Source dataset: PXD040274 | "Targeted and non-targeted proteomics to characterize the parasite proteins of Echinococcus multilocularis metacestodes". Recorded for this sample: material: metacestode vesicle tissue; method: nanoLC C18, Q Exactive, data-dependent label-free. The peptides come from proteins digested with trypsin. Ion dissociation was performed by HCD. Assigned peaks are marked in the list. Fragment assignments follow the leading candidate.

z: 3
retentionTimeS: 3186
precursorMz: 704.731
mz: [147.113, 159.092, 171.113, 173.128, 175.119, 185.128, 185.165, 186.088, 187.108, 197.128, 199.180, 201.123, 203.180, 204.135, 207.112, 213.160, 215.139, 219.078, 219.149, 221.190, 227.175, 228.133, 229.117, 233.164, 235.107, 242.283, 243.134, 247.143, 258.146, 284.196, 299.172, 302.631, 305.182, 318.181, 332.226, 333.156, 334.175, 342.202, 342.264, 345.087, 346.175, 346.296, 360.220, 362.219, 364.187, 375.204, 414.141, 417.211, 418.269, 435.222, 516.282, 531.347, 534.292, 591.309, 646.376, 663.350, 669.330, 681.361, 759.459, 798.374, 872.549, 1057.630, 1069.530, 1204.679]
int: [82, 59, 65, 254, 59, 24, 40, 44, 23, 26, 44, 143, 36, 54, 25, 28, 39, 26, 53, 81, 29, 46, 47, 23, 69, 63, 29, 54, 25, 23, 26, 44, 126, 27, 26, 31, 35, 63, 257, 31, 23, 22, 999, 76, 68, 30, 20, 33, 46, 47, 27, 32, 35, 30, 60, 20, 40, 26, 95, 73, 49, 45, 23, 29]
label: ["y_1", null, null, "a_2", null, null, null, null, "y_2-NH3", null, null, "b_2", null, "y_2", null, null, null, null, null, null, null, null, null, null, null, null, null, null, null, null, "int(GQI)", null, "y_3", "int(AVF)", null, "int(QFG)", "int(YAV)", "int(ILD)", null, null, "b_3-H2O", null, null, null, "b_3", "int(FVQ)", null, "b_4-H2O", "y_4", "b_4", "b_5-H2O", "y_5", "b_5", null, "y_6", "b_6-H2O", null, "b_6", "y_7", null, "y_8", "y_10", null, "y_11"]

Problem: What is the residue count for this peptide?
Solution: Length: 19 residues.

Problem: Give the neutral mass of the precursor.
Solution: The calculation (m/z − 1.00728) × 3 returns 2111.171 Da.

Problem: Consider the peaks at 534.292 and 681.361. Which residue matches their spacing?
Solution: Observed difference: 147.069. Matching residue: phenylalanine (F). Residue mass: 147.068.

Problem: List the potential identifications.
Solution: SLYAVFVQFGQILDIITGK
How sure: 99%

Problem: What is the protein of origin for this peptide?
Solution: U1 small nuclear ribonucleoprotein a (EmuJ_001138100, A0A068YGD2), residues 55 to 73.

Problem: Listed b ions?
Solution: b2, b3, b4, b5 and b6.

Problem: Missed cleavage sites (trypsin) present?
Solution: No.